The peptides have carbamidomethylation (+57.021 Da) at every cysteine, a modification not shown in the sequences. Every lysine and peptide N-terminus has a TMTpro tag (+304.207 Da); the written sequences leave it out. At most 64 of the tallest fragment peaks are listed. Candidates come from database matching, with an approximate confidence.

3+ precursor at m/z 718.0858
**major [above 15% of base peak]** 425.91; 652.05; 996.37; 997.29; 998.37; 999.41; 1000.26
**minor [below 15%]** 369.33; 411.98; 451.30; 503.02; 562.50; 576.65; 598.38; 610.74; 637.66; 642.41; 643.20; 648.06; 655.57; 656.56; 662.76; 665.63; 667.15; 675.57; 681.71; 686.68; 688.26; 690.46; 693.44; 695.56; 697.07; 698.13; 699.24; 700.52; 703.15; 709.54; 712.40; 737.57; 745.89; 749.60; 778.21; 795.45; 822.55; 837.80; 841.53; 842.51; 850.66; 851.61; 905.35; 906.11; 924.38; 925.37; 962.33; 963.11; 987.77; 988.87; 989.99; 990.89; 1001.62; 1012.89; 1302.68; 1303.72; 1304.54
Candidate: KIPGFCEGGFK (confident)
PTMs: only the fixed ones
Elemental formula: C81[13C]21H161N17[15N]6O24S
Monoisotopic mass: 2151.2332 Da
Matched intensity: 30%
Cleavages seen: 7 of 10
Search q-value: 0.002
Protein: Serine incorporator 3 (SERINC3, Q13530)
Precursor neutral mass: 2151.236 Da
Order not shown by the fragments: P3-F5, E7-G8
Ion assignments: 369.33 = b1^2, 425.91 = b2^2, 451.30 = y1, 576.65 = b5^2, 598.38 = y2, 652.05 = y9^2, 655.57 = y3, 656.56 = b6^2, 709.54 = a1, 737.57 = b1, 749.60 = b8^2, 778.21 = b9^2, 841.53 = y5, 842.51 = y5 13C, 850.66 = b2, 851.61 = b10^2, 987.77 = b4-NH3, 988.87 = b4-NH3 13C, 1001.62 = y6, 1302.68 = y9, 1303.72 = y9 13C

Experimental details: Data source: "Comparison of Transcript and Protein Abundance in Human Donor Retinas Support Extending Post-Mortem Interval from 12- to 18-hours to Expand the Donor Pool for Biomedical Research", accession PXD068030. The biological material was derived from Homo sapiens. Conditions of this sample: material: retina (macular punch inferior to fovea); mixed in multiplex: post-mortem interval 12 h and 18 h, 7 donors; fraction: high pH fraction 40% acetonitrile. Enzyme: trypsin. Spectra were acquired by CID fragmentation; the instrument was Orbitrap Eclipse. The fragment scans are low resolution (about ±0.5 m/z).